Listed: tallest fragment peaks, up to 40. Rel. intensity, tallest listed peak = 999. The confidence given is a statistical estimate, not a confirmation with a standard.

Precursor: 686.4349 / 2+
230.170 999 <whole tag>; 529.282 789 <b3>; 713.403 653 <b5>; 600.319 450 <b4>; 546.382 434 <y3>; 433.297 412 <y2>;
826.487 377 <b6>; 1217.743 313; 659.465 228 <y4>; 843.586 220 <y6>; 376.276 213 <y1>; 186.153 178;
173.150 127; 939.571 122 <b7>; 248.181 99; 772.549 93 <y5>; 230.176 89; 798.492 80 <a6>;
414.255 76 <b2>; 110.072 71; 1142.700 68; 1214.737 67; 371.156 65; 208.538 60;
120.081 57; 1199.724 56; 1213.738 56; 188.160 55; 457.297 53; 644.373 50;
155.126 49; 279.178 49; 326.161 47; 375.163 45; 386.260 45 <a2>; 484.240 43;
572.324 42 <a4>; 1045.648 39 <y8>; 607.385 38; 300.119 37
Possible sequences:
* [+229.1629]-PSDALILGK[+229.1629]	firm
Mods: a TMT 6/10/11-plex tag on the N-terminus and a TMT 6/10/11-plex tag on K9; Precursor error: +1.0 ppm; Share of listed intensity explained: 75%; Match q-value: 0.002; Source protein: S-methyl-5'-thioadenosine phosphorylase (MTAP, Q13126); Observed mass: 1370.855 Da; Order taken from the database: none

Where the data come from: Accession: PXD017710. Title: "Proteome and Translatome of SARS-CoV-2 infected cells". The sample derives from Homo sapiens. Conditions of this sample: run type: fraction series; material: cells; fraction: 5. Protein cleavage by trypsin. Fragmentation: HCD; instrument: Q Exactive HF.